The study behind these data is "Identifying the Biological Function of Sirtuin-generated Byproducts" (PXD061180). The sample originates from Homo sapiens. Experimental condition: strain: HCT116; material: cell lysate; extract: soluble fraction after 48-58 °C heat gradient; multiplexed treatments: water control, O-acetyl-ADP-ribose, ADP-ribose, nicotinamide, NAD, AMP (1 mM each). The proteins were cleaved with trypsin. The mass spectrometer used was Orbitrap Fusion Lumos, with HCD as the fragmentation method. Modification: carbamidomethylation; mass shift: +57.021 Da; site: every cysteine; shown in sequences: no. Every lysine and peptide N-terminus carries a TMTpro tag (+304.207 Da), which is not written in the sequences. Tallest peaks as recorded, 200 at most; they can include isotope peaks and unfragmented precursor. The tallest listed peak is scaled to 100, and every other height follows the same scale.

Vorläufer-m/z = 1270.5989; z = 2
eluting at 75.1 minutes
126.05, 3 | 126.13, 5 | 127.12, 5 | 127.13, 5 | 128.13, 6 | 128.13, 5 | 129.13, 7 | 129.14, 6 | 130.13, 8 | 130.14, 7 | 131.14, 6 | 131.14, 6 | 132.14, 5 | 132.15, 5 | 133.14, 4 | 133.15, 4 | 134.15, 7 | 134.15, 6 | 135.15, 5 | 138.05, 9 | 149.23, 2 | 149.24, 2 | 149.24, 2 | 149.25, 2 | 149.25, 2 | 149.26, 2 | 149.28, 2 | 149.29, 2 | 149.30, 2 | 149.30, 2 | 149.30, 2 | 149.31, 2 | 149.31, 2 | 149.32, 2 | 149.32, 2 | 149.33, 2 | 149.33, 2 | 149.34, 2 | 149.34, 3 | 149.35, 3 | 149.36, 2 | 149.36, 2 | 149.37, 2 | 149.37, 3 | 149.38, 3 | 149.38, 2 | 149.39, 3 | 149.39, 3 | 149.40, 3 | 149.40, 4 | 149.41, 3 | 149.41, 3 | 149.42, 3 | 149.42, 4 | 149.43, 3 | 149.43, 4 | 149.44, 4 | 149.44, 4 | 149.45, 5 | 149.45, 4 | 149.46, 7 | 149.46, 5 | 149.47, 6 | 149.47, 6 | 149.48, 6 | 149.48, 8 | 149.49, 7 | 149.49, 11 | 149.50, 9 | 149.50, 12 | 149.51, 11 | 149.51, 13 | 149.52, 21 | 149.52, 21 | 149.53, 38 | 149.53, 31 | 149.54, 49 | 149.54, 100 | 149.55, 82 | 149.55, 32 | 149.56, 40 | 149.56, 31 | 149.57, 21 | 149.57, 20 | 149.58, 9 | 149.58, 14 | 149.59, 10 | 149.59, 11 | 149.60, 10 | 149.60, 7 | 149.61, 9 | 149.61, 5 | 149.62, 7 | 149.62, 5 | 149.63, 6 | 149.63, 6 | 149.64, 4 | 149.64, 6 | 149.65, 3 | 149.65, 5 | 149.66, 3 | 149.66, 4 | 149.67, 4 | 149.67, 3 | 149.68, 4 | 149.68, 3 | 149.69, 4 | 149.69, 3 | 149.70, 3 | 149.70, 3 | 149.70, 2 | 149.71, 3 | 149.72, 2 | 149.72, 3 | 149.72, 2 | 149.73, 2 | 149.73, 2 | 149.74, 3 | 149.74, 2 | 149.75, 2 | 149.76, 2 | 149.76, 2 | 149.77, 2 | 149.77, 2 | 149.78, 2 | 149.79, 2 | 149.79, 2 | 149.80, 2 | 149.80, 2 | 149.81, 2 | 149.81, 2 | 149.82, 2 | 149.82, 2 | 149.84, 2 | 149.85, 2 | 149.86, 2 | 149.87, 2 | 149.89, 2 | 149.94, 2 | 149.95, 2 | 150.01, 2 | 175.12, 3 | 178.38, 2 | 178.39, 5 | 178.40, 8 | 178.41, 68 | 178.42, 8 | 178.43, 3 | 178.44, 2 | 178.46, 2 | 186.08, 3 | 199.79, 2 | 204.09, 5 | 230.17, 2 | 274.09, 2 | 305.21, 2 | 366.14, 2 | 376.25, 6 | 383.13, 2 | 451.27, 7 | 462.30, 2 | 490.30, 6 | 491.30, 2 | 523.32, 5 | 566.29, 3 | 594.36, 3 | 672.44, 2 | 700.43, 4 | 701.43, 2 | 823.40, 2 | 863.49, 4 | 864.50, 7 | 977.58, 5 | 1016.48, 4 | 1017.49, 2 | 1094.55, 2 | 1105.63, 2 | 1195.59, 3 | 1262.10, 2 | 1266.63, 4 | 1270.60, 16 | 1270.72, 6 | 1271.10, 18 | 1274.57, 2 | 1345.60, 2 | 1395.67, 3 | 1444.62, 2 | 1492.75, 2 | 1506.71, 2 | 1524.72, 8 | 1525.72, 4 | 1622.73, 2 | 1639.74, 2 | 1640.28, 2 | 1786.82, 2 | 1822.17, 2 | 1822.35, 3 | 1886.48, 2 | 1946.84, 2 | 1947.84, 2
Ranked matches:
#1 AFACFDEEATGTIQEDYLR [probable]
PTMs: only the fixed ones
Molecular formula: C105[13C]7H167N25[15N]2O38S
Calculated monoisotopic mass: 2539.1862 Da
Precursor mass error: -1.1 ppm
Cleavages seen: 14 of 18
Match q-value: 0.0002
Observed mass: 2539.183 Da
Peptide ends: one end was not made by the enzyme
Residues the ladder does not order: G11-I13, Q14-E15, Y17-L18
Identified fragments:
tag reporter: 126.13
tag reporter: 127.12
tag reporter: 127.13
tag reporter: 128.13
tag reporter: 128.13
tag reporter: 129.13
tag reporter: 129.14
tag reporter: 130.13
tag reporter: 130.14
tag reporter: 131.14
tag reporter: 131.14
tag reporter: 132.14
tag reporter: 132.15
tag reporter: 133.14
tag reporter: 133.15
tag reporter: 134.15
tag reporter: 134.15
tag reporter: 135.15
y1: 175.12
cleaved tag: 305.21
b1: 376.25
y3: 451.27
b2: 523.32
y4: 566.29
b3: 594.36
y6: 823.40
b6: 1016.48
b6 isotope: 1017.49
y9: 1094.55
y10: 1195.59
y11: 1266.63
prec²⁺: 1270.60
prec²⁺ isotope: 1271.10
b8: 1274.57
b9: 1345.60
y12: 1395.67
y13-H2O: 1506.71
y13: 1524.72
y13 isotope: 1525.72
y14-NH3: 1622.73
y14: 1639.74
y15: 1786.82
y16: 1946.84
y16 isotope: 1947.84